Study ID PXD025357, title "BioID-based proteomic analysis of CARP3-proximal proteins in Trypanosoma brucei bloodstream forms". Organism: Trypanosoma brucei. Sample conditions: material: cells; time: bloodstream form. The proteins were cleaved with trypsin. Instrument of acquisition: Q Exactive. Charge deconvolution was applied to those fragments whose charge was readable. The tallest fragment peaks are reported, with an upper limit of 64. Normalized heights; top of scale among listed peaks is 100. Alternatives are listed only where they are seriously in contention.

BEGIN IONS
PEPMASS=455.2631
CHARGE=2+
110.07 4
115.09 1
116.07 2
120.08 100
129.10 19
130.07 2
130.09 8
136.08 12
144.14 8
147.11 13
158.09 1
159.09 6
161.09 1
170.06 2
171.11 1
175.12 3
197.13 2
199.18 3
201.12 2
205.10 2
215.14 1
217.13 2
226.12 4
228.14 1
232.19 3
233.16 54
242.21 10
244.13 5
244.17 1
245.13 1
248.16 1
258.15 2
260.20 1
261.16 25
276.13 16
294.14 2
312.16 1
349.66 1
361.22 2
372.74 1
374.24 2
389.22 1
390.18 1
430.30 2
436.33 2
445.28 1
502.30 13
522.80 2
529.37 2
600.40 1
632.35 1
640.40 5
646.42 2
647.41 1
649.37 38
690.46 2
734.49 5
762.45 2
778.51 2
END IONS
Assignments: Imm-F = 120.08, y1-H2O+ = 129.10, y1-NH3+ = 130.09, y1+ = 147.11, int. FG = 205.10, int. LN = 228.14, a2+ = 233.16, y2-NH3+ = 244.13, b2+ = 261.16, int. FGA = 276.13, y3+ = 374.24, int. LFGA = 389.22, y4+ = 445.28, y5+ = 502.30, y6-NH3+ = 632.35, b6+ = 649.37, y7+ = 762.45
Top candidate: FLFGALNK [very high, 99%]
Calculated mass: 908.5120 Da | Matched intensity: 73% | Cleavages seen: 7 of 7 | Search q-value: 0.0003 | From protein: Serine/threonine-protein kinase PLK (Tb09.211.2260, Q38DT1) | Species: Trypanosoma brucei | Observed mass: 908.512 Da | Residues the ladder does not order: none